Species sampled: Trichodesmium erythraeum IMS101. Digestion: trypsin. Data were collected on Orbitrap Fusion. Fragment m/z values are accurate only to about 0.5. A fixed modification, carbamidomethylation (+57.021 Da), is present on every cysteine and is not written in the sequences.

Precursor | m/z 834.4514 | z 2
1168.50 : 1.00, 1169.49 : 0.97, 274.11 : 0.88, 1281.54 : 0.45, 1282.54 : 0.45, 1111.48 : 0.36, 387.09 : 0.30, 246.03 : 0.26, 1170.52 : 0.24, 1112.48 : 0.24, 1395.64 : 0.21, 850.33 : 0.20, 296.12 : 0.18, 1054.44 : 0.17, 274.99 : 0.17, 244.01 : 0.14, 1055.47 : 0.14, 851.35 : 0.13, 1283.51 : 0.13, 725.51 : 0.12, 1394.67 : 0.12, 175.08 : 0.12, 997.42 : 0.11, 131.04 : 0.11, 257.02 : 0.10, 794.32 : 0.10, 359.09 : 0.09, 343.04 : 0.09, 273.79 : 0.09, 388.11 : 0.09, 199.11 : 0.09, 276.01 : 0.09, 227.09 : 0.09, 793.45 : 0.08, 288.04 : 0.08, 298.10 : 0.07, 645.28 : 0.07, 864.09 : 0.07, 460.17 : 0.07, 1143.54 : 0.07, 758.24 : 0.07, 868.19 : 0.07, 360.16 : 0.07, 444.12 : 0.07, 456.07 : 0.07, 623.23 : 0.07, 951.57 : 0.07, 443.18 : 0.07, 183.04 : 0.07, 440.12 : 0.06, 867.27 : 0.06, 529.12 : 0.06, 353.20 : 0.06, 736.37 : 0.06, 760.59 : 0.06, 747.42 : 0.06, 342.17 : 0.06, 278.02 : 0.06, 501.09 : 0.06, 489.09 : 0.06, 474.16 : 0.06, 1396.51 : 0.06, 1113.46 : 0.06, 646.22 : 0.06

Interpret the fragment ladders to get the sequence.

Taking the precursor at m/z 834.4514 with its charge of 2+, we get a neutral mass of 1666.888 Da.

y fragments, read from the C-terminus, starting with one water and one proton (19.018):
y1 175.08: +156.06 = R
y2 288.04: +112.96 = L/I
y4 460.17: +172.13 = a gap that could be A + T, or D + G
y5 623.23: +163.06 = Y
y6 736.37: +113.14 = L/I
y7 793.45: +57.08 = G
y8 850.33: +56.88 = G
y9 997.42: +147.09 = F
y10 1054.44: +57.02 = G
y11 1111.48: +57.04 = G
y12 1168.50: +57.02 = G
y13 1281.54: +113.04 = L/I
y14 1394.67: +113.13 = L/I
Final y -> MH+: 273.23 = a gap that could be C(+57.02) + L/I, or S + W

b fragments, read from the N-terminus, starting with one proton (1.007):
b2 274.11: +273.10 = a gap that could be C(+57.02) + L/I, or S + W
b3 387.09: +112.98 = L/I

Partial sequence: [273.10]LLGGGFGGLY[172.13]LR. Mass does not tell L from I, so L stands for either.

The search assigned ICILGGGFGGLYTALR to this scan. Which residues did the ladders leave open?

The gap of 273.10 is IC(+57.02), calculated 273.115.
The gap of 172.13 is TA, calculated 172.085.
Calculated mass 1666.886 Da; observed 1666.888 Da.

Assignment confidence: 99%
Fragment matches: [(175.08, "y1"), (246.03, "a2"), (257.02, "b2-NH3"), (274.11, "b2"), (288.04, "y2"), (342.17, "y3-NH3"), (359.09, "y3 or a3"), (387.09, "b3"), (388.11, "b3 iso1"), (443.18, "y4-NH3"), (460.17, "y4"), (529.12, "a5"), (623.23, "y5"), (736.37, "y6"), (793.45, "y7"), (850.33, "y8"), (851.35, "y8 iso1"), (997.42, "y9"), (1054.44, "y10"), (1055.47, "y10 iso1"), (1111.48, "y11"), (1112.48, "y11 iso1"), (1168.50, "y12"), (1281.54, "y13"), (1282.54, "y13 iso1"), (1394.67, "y14")]